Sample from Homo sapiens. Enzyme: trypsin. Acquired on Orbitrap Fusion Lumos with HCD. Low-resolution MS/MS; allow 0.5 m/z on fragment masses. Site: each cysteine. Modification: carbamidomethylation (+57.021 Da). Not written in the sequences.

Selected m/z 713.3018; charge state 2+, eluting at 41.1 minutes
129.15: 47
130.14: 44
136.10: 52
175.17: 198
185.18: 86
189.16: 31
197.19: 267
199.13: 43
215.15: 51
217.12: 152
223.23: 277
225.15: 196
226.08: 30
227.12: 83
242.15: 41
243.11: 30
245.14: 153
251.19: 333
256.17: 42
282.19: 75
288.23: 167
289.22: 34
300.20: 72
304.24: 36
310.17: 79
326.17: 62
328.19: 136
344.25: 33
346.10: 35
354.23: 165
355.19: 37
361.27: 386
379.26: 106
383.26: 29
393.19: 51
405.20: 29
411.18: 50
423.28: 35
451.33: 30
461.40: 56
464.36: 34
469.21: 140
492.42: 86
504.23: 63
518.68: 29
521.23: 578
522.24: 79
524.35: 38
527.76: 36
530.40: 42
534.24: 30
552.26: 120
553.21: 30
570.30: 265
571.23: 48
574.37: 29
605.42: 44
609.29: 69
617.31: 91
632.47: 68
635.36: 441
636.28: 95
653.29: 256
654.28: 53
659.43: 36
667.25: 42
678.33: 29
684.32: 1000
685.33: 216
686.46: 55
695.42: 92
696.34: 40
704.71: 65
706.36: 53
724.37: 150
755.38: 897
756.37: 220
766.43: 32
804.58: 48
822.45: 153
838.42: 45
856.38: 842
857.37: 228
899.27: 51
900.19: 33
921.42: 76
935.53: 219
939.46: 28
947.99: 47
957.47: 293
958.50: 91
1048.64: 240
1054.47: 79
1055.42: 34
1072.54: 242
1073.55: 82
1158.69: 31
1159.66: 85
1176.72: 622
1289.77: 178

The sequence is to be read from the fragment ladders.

For the precursor at m/z 713.3018 in charge state 2+, the neutral mass is 1424.589 Da.

y ions, from the C-terminus, starting at water plus a proton (19.018):
y1 175.17: +156.15 = R
y2 304.24: +129.07 = E
y3 361.27: +57.03 = G
y4 521.23: +159.96 = C(+57.02)
y5 684.32: +163.09 = Y
y6 755.38: +71.06 = A
y7 856.38: +101.00 = T
y8 957.47: +101.09 = T
y9 1072.54: +115.07 = D
Going from the last y ion to the whole peptide (MH+): 353.06 = a gap, left open

The b ions, taken from the N-terminus, build up from a proton (1.007):
b2 225.15: +224.14 = a gap consistent with H + S
b3 354.23: +129.08 = E
b4 469.21: +114.98 = D
b5 570.30: +101.09 = T

These steps get as far as (224.14 Da)EDTTAYCGER, leaving the gaps open.

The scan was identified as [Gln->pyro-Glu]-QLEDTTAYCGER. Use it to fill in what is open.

[Gln->pyro-Glu]-QL accounts for the 224.14 gap (calc. 224.116).
Peptide mass: 1424.588 Da (calculated).

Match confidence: near certain
Assigned peaks: 175.17 -> y1, 304.24 -> y2, 361.27 -> y3, 521.23 -> y4, 684.32 -> y5, 755.38 -> y6, 856.38 -> y7, 957.47 -> y8, 1072.54 -> y9, 225.15 -> b2, 354.23 -> b3, 469.21 -> b4, 570.30 -> b5, 344.25 -> y3-NH3, 504.23 -> y4-NH3, 667.25 -> y5-NH3, 838.42 -> y7-H2O, 939.46 -> y8-H2O, 1054.47 -> y9-H2O, 451.33 -> b4-H2O, 552.26 -> b5-H2O, 653.29 -> b6-H2O, 724.37 -> b7-H2O, 197.19 -> a2, 326.17 -> a3, 136.10 -> Imm-Y, 355.19 -> b3+i, 522.24 -> y4+i, 571.23 -> b5+i, 685.33 -> y5+i, 756.37 -> y6+i, 857.37 -> y7+i, 958.50 -> y8+i, 1073.55 -> y9+i